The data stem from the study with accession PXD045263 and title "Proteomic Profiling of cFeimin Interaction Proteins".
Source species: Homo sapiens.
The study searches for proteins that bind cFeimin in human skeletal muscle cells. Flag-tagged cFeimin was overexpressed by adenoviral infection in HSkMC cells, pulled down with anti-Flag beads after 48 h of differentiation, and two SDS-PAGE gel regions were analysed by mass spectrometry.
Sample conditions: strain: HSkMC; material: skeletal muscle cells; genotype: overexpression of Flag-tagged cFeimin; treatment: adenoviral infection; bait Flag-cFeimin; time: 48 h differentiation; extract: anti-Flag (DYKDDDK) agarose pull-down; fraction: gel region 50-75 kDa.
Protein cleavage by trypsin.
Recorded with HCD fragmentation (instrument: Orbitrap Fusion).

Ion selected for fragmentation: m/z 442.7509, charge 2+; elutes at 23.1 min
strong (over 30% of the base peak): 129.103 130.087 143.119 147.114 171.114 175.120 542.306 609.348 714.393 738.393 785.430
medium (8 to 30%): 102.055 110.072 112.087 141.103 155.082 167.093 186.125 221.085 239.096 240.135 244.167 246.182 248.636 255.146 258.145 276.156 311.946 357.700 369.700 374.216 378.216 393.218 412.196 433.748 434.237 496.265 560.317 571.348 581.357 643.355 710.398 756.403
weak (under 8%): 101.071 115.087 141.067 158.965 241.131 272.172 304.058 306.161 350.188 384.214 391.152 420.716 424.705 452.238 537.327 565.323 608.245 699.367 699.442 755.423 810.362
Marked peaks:
102.055,imm. E
110.072,imm. H
112.087,imm. R-NH3
129.103,y_1-H2O
130.087,y_1-NH3
147.114,y_1
241.131,b_2-NH3
248.636,b_4(2+)
258.145,y_2-H2O
276.156,y_2
369.700,b_6(2+)
433.748,prec-H2O(2+)
434.237,prec-NH3(2+)
496.265,b_4
581.357,a_5
609.348,b_5
710.398,a_6
738.393,b_6
Interpretation: TRHTLEK
Confidence in the match: 70%
Not ruled out: something unlisted (confidence 30%)